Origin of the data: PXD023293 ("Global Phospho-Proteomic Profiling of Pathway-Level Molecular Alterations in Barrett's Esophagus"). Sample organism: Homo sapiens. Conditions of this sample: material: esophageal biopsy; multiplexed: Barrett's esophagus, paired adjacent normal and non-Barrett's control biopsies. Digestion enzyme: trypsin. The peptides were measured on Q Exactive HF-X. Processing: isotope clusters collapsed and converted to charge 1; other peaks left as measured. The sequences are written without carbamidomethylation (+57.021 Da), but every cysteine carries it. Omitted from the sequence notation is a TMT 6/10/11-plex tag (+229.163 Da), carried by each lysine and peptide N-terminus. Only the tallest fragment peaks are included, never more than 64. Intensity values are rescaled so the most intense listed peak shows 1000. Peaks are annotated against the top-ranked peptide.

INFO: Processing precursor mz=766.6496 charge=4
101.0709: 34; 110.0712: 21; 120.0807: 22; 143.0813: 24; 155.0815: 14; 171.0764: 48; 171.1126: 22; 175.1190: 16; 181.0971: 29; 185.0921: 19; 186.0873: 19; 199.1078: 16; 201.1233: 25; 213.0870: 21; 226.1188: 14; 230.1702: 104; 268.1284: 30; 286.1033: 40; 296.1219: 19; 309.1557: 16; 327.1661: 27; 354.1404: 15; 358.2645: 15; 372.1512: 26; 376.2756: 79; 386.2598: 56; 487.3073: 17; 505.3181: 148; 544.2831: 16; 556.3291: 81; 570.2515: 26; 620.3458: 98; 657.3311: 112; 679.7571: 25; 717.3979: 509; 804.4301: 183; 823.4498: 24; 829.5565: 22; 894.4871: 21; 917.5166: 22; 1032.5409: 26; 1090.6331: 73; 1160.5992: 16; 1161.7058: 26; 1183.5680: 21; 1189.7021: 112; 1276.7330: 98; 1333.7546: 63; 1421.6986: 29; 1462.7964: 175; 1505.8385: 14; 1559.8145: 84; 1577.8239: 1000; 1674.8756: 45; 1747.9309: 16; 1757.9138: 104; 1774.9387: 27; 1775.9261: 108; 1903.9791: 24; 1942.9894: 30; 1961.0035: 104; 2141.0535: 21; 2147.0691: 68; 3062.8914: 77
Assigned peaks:
- 376.2756: y1
- 505.3181: y2
- 620.3458: y3
- 717.3979: y4
- 804.4301: y5
- 917.5166: y6
- 1032.5409: y7
- 1160.5992: y9
- 829.5565: b3
- 1090.6331: b5
- 1189.7021: b6
- 1276.7330: b7
- 1333.7546: b8
- 1462.7964: b9
- 1577.8239: b10
- 1674.8756: b11
- 1775.9261: b12
- 1903.9791: b13
- 1961.0035: b14
- 2147.0691: b16
- 358.2645: y1-H2O
- 487.3073: y2-H2O
- 1559.8145: b10-H2O
- 1757.9138: b12-H2O
- 1942.9894: b14-H2O
- 1161.7058: a6
- 1747.9309: a12
- 171.1126: int(PT-CO)
- 181.0971: int(PT-H2O)
- 185.0921: int(SP)
- 186.0873: int(QG)
- 199.1078: int(PT)
- 201.1233: int(LS)
- 213.0870: int(DP)
- 309.1557: int(PTQ-H2O)
- 327.1661: int(PTQ)
- 372.1512: int(QGAD)
- 570.2515: int(PTQGAD)
- 101.0709: imm. Q
- 230.1702: tag ion
Suggested sequence: LKETCVSGEDPTQGADLSPDEK - 99%
Modifications: only the fixed ones
Share of listed intensity explained: 82%
Bond coverage: 18 of 21
Organism: Homo sapiens
Neutral mass: 3062.569 Da